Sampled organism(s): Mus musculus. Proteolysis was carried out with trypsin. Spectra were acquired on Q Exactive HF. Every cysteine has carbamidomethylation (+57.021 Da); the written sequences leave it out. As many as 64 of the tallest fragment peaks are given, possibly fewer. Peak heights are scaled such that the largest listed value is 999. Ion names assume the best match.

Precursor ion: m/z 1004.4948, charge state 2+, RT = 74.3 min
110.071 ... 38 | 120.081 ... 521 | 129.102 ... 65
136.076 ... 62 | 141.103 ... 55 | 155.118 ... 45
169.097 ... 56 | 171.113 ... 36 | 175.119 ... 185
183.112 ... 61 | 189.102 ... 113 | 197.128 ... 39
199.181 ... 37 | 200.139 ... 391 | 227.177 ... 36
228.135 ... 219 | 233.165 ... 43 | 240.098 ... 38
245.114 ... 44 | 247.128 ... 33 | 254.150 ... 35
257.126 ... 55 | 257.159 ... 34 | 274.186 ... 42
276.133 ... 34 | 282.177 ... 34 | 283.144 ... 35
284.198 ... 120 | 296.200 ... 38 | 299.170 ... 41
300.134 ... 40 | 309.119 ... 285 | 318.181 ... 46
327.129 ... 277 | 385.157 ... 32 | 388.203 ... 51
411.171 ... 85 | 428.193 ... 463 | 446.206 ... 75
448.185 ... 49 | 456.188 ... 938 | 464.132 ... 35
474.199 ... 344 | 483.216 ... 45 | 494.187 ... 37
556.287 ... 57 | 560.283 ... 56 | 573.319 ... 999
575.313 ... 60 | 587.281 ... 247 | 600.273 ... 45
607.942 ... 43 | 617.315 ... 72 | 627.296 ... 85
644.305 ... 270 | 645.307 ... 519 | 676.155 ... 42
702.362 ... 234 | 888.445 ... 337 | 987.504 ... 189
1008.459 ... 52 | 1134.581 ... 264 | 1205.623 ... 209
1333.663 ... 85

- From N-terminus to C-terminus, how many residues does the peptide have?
  17 residues.

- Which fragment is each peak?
  120.08 is F immonium | 141.10 is int(PA-CO) | 169.10 is int(PA) | 175.12 is y1 | 200.14 is a2 | 228.14 is b2 | 257.16 is y2-NH3 | 274.19 is y2 | 276.13 is int(FQ) | 299.17 is b3 | 318.18 is int(AFV) | 388.20 is y3-NH3 | 448.19 is int(ADNF) | 556.29 is y5-NH3 | 573.32 is y5 | 702.36 is y6 | 888.45 is y7 | 987.50 is y8 | 1134.58 is y9 | 1205.62 is y10 | 1333.66 is y11

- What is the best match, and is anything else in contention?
  NIADNFQAFVWEPAMVR (prob. 0.99)

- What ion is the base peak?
  You are looking at y5 at m/z 573.319, which corresponds to the last 5 residues (PAMVR), charge 1+.

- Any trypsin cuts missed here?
  No.

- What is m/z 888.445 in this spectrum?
  m/z 888.445 = y7; the last 7 residues (WEPAMVR), charge 1+.